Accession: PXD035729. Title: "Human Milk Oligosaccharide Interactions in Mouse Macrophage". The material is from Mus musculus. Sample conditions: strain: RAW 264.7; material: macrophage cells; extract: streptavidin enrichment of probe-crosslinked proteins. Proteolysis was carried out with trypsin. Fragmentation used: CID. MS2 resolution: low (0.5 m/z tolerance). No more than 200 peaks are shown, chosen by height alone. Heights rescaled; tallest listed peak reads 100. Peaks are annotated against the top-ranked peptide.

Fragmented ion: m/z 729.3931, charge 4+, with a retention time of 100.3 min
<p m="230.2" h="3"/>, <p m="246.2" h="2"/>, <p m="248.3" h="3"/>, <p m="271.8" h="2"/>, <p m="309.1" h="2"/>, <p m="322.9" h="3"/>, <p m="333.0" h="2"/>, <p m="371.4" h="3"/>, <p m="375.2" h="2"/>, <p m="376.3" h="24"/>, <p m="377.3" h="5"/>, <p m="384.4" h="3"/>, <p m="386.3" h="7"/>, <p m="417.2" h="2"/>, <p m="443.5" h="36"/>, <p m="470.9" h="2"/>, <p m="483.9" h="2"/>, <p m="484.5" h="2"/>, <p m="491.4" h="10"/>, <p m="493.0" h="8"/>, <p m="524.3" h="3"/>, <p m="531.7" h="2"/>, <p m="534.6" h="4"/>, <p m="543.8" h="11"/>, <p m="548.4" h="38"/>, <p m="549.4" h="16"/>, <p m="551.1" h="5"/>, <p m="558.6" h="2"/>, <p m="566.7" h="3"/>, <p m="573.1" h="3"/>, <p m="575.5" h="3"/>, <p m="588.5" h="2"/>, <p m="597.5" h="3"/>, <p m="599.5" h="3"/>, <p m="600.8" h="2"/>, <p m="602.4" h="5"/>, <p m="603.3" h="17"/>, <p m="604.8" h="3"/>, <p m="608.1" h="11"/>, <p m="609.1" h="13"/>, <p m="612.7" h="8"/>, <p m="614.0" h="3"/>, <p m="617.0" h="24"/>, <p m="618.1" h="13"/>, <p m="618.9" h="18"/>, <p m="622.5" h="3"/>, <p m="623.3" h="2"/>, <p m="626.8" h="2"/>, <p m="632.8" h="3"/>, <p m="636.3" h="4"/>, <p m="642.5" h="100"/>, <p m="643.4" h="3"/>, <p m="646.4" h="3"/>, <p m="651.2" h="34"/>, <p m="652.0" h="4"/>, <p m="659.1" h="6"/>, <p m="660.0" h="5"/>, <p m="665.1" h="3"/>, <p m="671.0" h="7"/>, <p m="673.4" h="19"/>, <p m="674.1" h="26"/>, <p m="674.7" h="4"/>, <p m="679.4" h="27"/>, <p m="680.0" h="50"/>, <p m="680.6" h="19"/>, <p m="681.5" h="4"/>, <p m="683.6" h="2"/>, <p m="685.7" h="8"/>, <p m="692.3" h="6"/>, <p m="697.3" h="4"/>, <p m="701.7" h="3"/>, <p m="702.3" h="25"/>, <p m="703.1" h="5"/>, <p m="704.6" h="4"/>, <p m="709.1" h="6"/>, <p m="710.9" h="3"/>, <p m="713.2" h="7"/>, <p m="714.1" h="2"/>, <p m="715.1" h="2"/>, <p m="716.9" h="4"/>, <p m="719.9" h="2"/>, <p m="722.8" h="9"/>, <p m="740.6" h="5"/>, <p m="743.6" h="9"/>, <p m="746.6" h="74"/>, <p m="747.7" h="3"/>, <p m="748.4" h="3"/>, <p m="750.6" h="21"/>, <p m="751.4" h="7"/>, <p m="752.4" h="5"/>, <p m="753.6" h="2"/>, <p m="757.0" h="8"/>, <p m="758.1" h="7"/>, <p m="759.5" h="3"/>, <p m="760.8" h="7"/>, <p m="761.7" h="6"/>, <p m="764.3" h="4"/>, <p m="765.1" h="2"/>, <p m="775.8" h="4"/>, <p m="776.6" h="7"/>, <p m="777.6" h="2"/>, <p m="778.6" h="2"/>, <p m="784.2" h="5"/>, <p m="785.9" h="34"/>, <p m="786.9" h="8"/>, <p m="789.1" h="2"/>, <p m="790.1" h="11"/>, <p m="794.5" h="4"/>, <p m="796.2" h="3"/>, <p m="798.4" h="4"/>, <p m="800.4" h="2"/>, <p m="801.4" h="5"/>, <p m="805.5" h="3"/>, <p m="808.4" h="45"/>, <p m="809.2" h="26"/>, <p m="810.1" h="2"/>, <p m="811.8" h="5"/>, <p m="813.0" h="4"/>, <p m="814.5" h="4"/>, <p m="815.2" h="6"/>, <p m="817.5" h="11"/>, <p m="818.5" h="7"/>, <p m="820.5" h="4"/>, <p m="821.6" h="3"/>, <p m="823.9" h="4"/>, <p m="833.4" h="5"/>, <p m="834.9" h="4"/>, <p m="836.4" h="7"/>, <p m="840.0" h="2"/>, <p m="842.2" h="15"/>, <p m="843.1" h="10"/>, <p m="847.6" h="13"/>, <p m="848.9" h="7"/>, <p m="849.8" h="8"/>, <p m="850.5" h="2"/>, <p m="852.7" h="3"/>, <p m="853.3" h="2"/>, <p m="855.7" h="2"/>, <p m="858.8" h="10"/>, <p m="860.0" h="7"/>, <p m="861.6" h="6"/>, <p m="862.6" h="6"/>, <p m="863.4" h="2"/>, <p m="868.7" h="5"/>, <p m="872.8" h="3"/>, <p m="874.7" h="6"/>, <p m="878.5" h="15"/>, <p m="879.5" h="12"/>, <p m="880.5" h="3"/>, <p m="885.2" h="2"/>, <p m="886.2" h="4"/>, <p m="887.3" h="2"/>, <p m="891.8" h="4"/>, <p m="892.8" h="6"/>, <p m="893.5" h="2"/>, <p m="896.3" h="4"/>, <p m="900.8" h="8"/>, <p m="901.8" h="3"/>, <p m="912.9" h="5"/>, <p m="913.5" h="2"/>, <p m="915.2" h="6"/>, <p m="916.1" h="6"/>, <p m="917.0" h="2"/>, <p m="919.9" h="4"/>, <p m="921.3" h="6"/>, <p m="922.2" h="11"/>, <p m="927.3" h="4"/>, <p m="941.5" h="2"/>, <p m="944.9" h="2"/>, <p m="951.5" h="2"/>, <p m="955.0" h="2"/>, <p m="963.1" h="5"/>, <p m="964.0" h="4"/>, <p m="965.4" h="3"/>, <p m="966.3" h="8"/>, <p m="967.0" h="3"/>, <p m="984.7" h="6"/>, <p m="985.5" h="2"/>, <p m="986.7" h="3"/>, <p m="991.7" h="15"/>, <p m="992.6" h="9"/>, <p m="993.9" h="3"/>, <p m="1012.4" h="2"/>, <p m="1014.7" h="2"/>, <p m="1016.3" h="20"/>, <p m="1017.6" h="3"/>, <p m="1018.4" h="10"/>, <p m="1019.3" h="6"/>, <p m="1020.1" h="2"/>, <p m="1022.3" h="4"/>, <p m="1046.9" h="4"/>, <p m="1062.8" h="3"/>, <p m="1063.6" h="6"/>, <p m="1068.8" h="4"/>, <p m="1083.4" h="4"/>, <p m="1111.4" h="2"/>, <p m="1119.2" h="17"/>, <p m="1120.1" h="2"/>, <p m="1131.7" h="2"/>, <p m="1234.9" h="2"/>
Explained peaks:
642.5  b16+++
680.0  b17+++
808.4  b13++
548.4  y3
443.5  b6++
651.2  y10++
679.4  y4
702.3  b11++
617.0  b9++
376.3  y1
750.6  b12++ or y5
673.4  b10++
549.4  y3 M+1
991.7  y7
842.2  y14++
878.5  y6
790.1  b20+++
491.4  y2
858.8  b14++
992.6  y7 M+1
722.8  b18+++
966.3  y16++
757.0  y12++
386.3  b1
984.7  b7
377.3  y1 M+1
Match: (tmt)-RLAAEDVTFIGPDTHAIQAMGDK(tmt), 99%
Formula: C122[13C]8H210N32[15N]2O39S; Monoisotopic mass: 2913.5424 Da; Cleavages seen: 15 of 22; Source protein: Propionyl-CoA carboxylase alpha chain, mitochondrial (Pcca, Q91ZA3); Organism: Mus musculus